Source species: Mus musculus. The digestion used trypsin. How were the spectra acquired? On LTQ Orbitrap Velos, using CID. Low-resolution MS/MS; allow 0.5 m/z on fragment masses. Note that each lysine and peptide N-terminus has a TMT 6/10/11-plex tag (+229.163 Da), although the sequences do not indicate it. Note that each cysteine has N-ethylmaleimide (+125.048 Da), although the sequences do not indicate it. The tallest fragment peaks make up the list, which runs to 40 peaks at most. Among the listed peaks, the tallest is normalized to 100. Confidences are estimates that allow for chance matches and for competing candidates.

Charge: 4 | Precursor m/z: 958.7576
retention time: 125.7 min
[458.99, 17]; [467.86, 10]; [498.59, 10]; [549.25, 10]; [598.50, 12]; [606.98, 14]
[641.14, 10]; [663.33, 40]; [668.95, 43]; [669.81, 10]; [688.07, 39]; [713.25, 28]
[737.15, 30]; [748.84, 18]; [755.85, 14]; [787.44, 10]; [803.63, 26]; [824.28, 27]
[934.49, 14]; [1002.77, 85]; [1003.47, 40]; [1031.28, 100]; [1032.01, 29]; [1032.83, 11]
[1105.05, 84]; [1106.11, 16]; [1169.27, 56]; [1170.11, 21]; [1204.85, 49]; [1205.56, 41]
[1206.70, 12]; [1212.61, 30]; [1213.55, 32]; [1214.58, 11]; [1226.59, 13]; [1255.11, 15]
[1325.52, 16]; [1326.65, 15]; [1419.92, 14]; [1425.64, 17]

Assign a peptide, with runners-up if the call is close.
DVQNTFYDIVAEFGPMEHTQAVDYVKK 99%

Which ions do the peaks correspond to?
467.86 is b6^2+; 498.59 is y4^2+; 549.25 is b7^2+; 606.98 is b8^2+; 641.14 is y7^2+; 668.95 is y13^3+; 688.07 is y14^3+; 737.15 is y15^3+; 787.44 is b5; 803.63 is y17^3+; 824.28 is y10^2+; 934.49 is b6; 1002.77 is y13^2+; 1031.28 is y14^2+; 1105.05 is y15^2+; 1169.27 is y16^2+; 1204.85 is y17^2+; 1212.61 is b8 or b19^2+; 1325.52 is b9; 1326.65 is b9 isotope

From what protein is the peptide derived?
NADPH--cytochrome P450 reductase (Por, P37040), residues 639 to 665.

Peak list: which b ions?
b5, b6, b7, b8 and b9.

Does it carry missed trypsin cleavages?
Uncut after K26; total 1.

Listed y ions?
y4, y7, y10, y13, y14, y15, y16 and y17.